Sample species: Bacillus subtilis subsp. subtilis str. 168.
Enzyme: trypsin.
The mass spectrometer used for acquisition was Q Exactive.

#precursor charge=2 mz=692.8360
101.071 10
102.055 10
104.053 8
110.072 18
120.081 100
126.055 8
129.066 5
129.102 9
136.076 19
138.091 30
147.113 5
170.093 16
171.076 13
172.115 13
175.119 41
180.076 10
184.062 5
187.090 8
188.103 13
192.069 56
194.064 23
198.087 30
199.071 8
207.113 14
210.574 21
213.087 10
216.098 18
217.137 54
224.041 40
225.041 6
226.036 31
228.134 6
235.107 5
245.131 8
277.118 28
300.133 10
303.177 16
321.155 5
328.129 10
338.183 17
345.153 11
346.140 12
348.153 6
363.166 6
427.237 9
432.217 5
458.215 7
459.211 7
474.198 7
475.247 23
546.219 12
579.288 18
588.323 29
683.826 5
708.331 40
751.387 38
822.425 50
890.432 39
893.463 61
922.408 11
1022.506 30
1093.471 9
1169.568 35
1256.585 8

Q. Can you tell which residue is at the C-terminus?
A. Arginine (R)

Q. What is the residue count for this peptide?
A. Residues: 11.

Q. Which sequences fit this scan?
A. QSFEAAYLHYR
Match probability: 99%

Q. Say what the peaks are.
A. 120.081 F immonium, 893.463 y7, 822.425 y6, 175.119 y1, 751.387 y5, 1169.568 y9, 1022.506 y8, 198.087 b2-H2O, 588.323 y4, 277.118 int(FE), 475.247 y3, 136.076 Y immonium, 216.098 b2, 110.072 H immonium, 338.183 y2, 207.113 int(SF-CO), 188.103 a2, 546.219 b5-NH3, 346.140 b3-NH3, 345.153 b3-H2O, 102.055 E immonium, 101.071 a1, 199.071 b2-NH3, 474.198 b4-H2O, 458.215 y3-NH3, 348.153 int(FEA), 363.166 b3, 235.107 int(SF), 683.826 prec-H2O 2+, 321.155 y2-NH3